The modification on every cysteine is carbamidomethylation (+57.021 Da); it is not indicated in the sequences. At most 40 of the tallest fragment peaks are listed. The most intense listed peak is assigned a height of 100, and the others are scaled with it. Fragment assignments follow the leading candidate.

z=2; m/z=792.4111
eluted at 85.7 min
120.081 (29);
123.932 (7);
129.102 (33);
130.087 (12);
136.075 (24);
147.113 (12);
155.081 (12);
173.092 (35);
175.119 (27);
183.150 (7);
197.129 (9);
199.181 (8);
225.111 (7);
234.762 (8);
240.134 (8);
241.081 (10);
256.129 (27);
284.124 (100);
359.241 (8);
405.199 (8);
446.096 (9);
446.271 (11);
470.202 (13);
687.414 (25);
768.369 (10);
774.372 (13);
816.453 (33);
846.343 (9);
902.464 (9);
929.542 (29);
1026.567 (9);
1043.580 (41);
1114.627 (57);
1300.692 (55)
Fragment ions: {"y1+": 175.119, "a2+": 256.129, "b2+": 284.124, "y3+": 359.241, "y4+": 446.271, "b3+": 470.202, "y6+": 687.414, "b6+": 768.369, "y7+": 816.453, "y8+": 929.542, "y9-NH3+": 1026.567, "y9+": 1043.580, "y10+": 1114.627, "y11+": 1300.692}
Match: [Delta:H(2)C(2)]-EQWANLEQLSAIR 90%
Calculated monoisotopic mass: 1582.8104 Da
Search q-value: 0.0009
Order not fixed by the main ion series: E1-Q2, Q8-L9, A11-I12

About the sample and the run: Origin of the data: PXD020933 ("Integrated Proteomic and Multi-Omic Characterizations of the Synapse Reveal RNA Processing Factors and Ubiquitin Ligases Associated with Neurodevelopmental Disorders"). The study covers Homo sapiens and Mus musculus. Peptides were produced with trypsin as the protease. Which instrument and fragmentation? Q Exactive and HCD.